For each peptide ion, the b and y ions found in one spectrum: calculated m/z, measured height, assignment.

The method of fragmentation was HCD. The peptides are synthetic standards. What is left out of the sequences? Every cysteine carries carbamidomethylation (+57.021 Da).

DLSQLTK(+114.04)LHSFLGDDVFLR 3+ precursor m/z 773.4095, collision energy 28
175.119(120)[y(1)] 229.118(519)[b(2)] 316.150(100)[b(3)] 444.209(110)[b(4)] 534.340(60)[y(4)] 557.293(150)[b(5)] 649.367(90)[y(5)] 653.333(170)[y(11)^2]
709.875(80)[y(12)^2] 764.394(160)[y(6)] 821.415(300)[y(7)] 830.944(260)[y(13)^2] 881.468(999)[y(14)^2] 934.499(180)[y(8)] 938.010(979)[y(15)^2] 1002.039(270)[y(16)^2]
1045.555(829)[y(17)^2] 1081.568(120)[y(9)] 1168.600(140)[y(10)] 1305.659(130)[y(11)]

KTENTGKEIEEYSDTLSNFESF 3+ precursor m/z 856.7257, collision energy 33
166.086(999)[y(1)] 230.150(40)[b(2)] 253.118(899)[y(2)] 359.193(60)[b(3)] 382.161(60)[y(3)] 444.725(40)[b(8)^2] 473.235(30)[b(4)] 501.267(20)[b(9)^2]
565.788(30)[b(10)^2] 574.283(60)[b(5)] 630.309(100)[b(11)^2] 631.305(80)[b(6)] 711.841(80)[b(12)^2] 755.357(80)[b(13)^2] 759.400(90)[b(7)] 812.870(220)[b(14)^2]
863.394(240)[b(15)^2] 888.442(90)[b(8)] 919.936(70)[b(16)^2] 963.452(50)[b(17)^2] 1001.526(80)[b(9)] 1020.474(130)[b(18)^2] 1094.008(40)[b(19)^2] 1130.569(40)[b(10)]
1259.611(50)[b(11)] 1422.675(20)[b(12)]

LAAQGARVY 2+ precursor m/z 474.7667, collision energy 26
182.081(100)[y(1)] 185.128(579)[b(2)] 256.166(170)[b(3)] 281.150(30)[y(2)] 334.696(40)[b(7)^2] 347.188(100)[y(6)^2] 382.706(240)[y(7)^2] 384.224(90)[b(4)]
418.225(30)[y(8)^2] 437.251(50)[y(3)] 441.246(20)[b(5)] 508.288(80)[y(4)] 565.309(999)[y(5)] 668.384(60)[b(7)] 693.368(440)[y(6)] 764.405(989)[y(7)]
835.442(380)[y(8)]

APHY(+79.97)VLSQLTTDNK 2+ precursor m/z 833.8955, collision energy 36
147.113(629)[y(1)] 261.156(999)[y(2)] 306.156(320)[b(3)] 376.183(430)[y(3)] 477.230(410)[y(4)] 549.186(440)[b(4)] 578.278(480)[y(5)] 648.254(450)[b(5)]
749.851(310)[y(12)^2] 761.338(310)[b(6)] 798.377(130)[y(13)^2] 906.453(180)[y(8)] 976.429(110)[b(8)] 1118.605(150)[y(10)]

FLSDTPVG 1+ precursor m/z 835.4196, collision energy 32
175.108(50)[y(2)] 261.160(240)[b(2)] 272.160(999)[y(3)] 348.192(80)[b(3)] 373.208(140)[y(4)] 463.219(80)[b(4)] 564.266(160)[b(5)] 575.267(10)[y(6)]
661.319(30)[b(6)] 760.388(20)[b(7)]

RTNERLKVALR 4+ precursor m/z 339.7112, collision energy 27
175.119(200)[y(1)] 180.124(30)[y(3)^2] 229.658(60)[y(4)^2] 258.156(30)[b(2)] 288.203(320)[y(2)] 329.175(250)[b(5)^2] 333.202(190)[b(8)^3] 356.881(40)[b(9)^3]
359.240(979)[y(3)] 372.199(40)[b(3)] 385.717(90)[b(6)^2] 400.579(10)[y(10)^3] 449.764(999)[b(7)^2] 458.309(180)[y(4)] 492.819(30)[y(8)^2] 499.299(30)[b(8)^2]
501.242(40)[b(4)] 534.817(20)[b(9)^2] 549.841(10)[y(9)^2] 600.365(30)[y(10)^2]

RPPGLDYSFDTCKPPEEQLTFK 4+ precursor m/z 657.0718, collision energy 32
147.113(100)[y(1)] 254.161(100)[b(2)] 261.163(10)[b(5)^2] 294.181(100)[y(2)] 318.677(40)[b(6)^2] 395.229(90)[y(3)] 400.208(80)[b(7)^2] 408.235(130)[b(4)]
443.725(210)[b(8)^2] 493.250(20)[y(12)^3] 496.258(30)[y(8)^2] 508.313(30)[y(4)] 517.259(40)[b(9)^2] 521.319(160)[b(5)] 544.785(210)[y(9)^2] 574.772(10)[b(10)^2]
608.832(110)[y(10)^2] 625.296(20)[b(11)^2] 636.346(999)[b(6)] 688.848(90)[y(11)^2] 739.371(190)[y(12)^2] 765.414(60)[y(6)] 796.885(340)[y(13)^2] 799.410(370)[b(7)]
870.419(240)[y(14)^2] 886.442(390)[b(8)] 894.457(30)[y(7)] 913.935(160)[y(15)^2] 991.509(130)[y(8)] 995.467(20)[y(16)^2] 1033.510(30)[b(9)] 1088.562(959)[y(9)]
1148.537(40)[b(10)] 1216.657(50)[y(10)] 1376.688(10)[y(11)]

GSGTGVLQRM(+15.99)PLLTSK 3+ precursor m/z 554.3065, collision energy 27
145.061(210)[b(2)] 147.113(80)[y(1)] 202.082(10)[b(3)] 234.145(60)[y(2)] 303.130(90)[b(4)] 329.710(20)[y(6)^2] 335.193(70)[y(3)] 360.151(20)[b(5)]
448.277(50)[y(4)] 459.220(10)[b(6)] 481.279(160)[y(8)^2] 502.253(10)[b(10)^2] 545.308(200)[y(9)^2] 601.850(549)[y(10)^2] 651.384(190)[y(11)^2] 658.413(100)[y(6)]
679.895(999)[y(12)^2] 730.419(260)[y(13)^2] 758.929(849)[y(14)^2] 805.449(10)[y(7)]

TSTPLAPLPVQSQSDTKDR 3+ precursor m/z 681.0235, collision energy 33
175.119(80)[y(1)] 189.087(60)[b(2)] 260.148(20)[y(4)^2] 290.146(30)[y(2)] 361.177(20)[y(6)^2] 418.241(20)[y(3)] 468.723(30)[y(8)^2] 519.289(110)[y(4)]
532.752(60)[y(9)^2] 582.286(20)[y(10)^2] 630.813(999)[y(11)^2] 634.315(40)[y(5)] 687.355(100)[y(12)^2] 721.348(130)[y(6)] 735.881(559)[y(13)^2] 771.400(350)[y(14)^2]
827.942(50)[y(15)^2] 849.406(70)[y(7)] 876.462(140)[b(17)^2] 936.438(230)[y(8)] 1064.497(150)[y(9)] 1163.565(40)[y(10)] 1260.618(330)[y(11)] 1373.702(20)[y(12)]
1470.755(80)[y(13)] 1541.792(10)[y(14)]

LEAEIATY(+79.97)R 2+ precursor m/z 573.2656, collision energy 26
175.119(40)[y(1)] 243.134(659)[b(2)] 314.171(300)[b(3)] 352.162(30)[y(5)^2] 418.149(70)[y(2)] 443.214(330)[b(4)] 452.202(80)[y(7)^2] 516.724(60)[y(8)^2]
519.196(250)[y(3)] 556.298(70)[b(5)] 590.233(929)[y(4)] 627.335(30)[b(6)] 703.317(539)[y(5)] 832.360(220)[y(6)] 903.397(999)[y(7)] 1032.440(90)[y(8)]